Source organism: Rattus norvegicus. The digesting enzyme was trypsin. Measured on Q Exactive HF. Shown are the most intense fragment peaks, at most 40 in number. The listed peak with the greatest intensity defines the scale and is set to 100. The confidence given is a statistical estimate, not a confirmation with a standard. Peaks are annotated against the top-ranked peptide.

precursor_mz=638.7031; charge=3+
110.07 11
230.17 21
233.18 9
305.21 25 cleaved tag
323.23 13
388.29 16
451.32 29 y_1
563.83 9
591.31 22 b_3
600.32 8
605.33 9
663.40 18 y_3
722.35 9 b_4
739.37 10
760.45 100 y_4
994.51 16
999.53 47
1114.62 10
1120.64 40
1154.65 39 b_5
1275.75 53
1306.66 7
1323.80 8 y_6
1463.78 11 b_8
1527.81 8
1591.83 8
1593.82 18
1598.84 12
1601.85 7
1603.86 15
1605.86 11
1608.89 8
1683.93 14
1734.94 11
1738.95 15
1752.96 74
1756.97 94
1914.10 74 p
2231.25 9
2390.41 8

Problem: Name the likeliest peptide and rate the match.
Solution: {"[+304.2071]-GNDMK[+304.2071]PPDK[+304.2071]": "99%"}

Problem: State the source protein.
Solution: G protein-regulated inducer of neurite outgrowth 1 (Gprin1, A0A8I6AJM0), residues 224 to 232.

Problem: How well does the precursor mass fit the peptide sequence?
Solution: The calculated m/z is 638.7027, so the error is +0.7 ppm.

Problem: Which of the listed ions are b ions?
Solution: b3, b4, b5 and b8.